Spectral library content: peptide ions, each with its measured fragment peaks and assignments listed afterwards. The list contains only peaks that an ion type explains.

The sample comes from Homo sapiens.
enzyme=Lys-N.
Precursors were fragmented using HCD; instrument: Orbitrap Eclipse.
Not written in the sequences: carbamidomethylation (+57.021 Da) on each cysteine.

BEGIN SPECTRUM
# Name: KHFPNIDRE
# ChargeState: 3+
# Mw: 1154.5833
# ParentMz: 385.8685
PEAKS
- 120.081 | 27 (immonium F)
- 249.135 | 30 (b2-NH3)
- 266.162 | 22 (b2)
- 304.159 | 43 (y2)
- 396.203 | 26 (b3-NH3)
- 413.229 | 35 (b3)
- 419.187 | 100 (y3)
- 532.275 | 55 (y4)
- 646.308 | 33 (y5)
END SPECTRUM
Estimated probability: 99%

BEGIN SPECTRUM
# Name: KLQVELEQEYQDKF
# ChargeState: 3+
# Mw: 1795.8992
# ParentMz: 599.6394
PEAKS
- 120.081 | 82 (immonium F)
- 136.075 | 99 (immonium Y)
- 166.086 | 37 (y1)
- 294.180 | 40 (y2)
- 357.176 | 27 (int(QVE))
- 409.206 | 32 (y3)
- 469.316 | 29 (b4)
- 700.328 | 76 (y5)
- 711.443 | 100 (b6)
- 829.367 | 41 (y6)
- 840.474 | 49 (b7)
- 968.541 | 37 (b8)
END SPECTRUM
Estimated probability: 99%

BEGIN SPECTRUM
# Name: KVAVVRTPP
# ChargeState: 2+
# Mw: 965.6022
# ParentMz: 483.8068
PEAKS
- 210.160 | 6 (b2-H2O)
- 213.123 | 12 (y2)
- 228.170 | 7 (b2)
- 470.268 | 12 (y4)
- 475.294 | 6 (parent-NH3++)
- 569.339 | 13 (y5)
- 668.406 | 18 (y6)
- 739.444 | 100 (y7)
- 838.509 | 50 (y8)
END SPECTRUM
Estimated probability: 99%